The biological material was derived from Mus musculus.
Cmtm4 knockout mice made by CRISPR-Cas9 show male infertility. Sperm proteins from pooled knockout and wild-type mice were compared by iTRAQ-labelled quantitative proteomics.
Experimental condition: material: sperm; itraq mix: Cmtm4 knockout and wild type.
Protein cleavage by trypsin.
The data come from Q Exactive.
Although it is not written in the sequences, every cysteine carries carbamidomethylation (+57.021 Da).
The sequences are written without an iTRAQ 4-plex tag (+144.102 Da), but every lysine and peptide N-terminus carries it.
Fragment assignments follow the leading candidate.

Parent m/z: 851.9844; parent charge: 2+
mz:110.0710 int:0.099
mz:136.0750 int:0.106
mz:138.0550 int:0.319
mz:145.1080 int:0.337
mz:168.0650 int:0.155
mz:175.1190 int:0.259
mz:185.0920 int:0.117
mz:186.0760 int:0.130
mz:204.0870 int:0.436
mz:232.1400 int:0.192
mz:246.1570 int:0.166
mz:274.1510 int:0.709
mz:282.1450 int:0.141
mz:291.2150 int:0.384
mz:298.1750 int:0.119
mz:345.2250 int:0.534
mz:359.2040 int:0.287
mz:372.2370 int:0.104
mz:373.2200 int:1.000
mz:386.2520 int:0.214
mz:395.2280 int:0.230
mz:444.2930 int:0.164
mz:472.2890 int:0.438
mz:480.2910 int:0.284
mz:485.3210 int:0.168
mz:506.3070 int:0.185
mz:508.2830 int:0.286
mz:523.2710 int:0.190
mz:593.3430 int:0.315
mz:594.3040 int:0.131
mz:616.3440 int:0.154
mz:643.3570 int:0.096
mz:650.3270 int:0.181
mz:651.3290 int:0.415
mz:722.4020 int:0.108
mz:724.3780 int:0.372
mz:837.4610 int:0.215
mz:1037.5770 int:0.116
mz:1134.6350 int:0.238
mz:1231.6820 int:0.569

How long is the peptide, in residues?
The peptide has 13 residues.

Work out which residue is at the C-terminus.
Lysine, i.e. K.

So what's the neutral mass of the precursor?
From (m/z − 1.00728) × 2 we get 1701.954 Da.

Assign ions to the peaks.
145.1080 cleaved tag; 185.0920 int(PS); 246.1570 a1; 274.1510 b1; 282.1450 int(PPS); 291.2150 y1; 298.1750 int(PSI); 345.2250 a2; 373.2200 b2; 395.2280 int(PPSI); 444.2930 a3; 472.2890 b3; 506.3070 y3; 593.3430 y4; 616.3440 y10²⁺; 724.3780 y5; 837.4610 y6; 1037.5770 y8; 1134.6350 y9; 1231.6820 y10

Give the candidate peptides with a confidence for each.
1. EVVPPSIIMSSQK (99%)